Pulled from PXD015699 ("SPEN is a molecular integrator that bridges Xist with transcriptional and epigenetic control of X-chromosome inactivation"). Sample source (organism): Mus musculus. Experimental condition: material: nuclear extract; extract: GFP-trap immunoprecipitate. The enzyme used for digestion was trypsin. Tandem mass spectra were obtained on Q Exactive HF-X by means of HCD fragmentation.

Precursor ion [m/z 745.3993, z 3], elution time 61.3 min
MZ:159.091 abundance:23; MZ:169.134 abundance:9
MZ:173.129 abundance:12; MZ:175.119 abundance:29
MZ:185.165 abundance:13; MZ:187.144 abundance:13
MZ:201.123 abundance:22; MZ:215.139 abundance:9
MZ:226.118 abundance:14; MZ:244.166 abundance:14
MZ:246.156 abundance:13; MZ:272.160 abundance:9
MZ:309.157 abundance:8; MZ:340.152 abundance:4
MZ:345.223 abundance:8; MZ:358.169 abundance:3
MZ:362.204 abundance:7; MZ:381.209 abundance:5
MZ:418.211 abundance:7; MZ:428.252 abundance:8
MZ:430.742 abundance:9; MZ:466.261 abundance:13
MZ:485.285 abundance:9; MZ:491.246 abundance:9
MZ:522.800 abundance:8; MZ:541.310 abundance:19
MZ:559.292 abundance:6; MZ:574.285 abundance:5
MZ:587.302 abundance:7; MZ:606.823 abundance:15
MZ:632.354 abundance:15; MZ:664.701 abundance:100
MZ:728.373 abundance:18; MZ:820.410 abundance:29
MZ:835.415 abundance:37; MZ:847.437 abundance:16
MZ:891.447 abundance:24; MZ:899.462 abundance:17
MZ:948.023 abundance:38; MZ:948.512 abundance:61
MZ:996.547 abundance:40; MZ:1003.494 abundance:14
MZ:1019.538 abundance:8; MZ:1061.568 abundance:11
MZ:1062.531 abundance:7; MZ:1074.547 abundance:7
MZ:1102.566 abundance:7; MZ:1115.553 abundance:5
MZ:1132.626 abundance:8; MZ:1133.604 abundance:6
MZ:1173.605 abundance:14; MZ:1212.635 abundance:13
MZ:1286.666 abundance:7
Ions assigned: 362.204 is y4, 491.246 is y5, 835.415 is y8, 418.211 is y8(2+), 948.512 is y9, 1061.568 is y10, 1132.626 is y11, 948.023 is y19(2+), 632.354 is y19(3+), 996.547 is y20(2+), 664.701 is y20(3+), 340.152 is b3, 1003.494 is b10, 1102.566 is b11, 1173.605 is b12, 587.302 is b12(2+), 1286.666 is b13, 309.157 is int. PPN
Ranked matches: {"[+42.0106]-AEPPNPARGAVALLSEKEASGK": 0.90}
Theoretical neutral mass: 2233.1703 Da
Share of listed intensity explained: 47%
Bond coverage: 9 of 21
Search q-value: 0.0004
Source protein: Round spermatid basic protein 1-like (Rsbn1l, D3Z0K6)
Location: 2-23
Measured neutral mass: 2233.176 Da
Residues the ladder does not order: A1-E2, P4-A10, S15-K17, A19-K22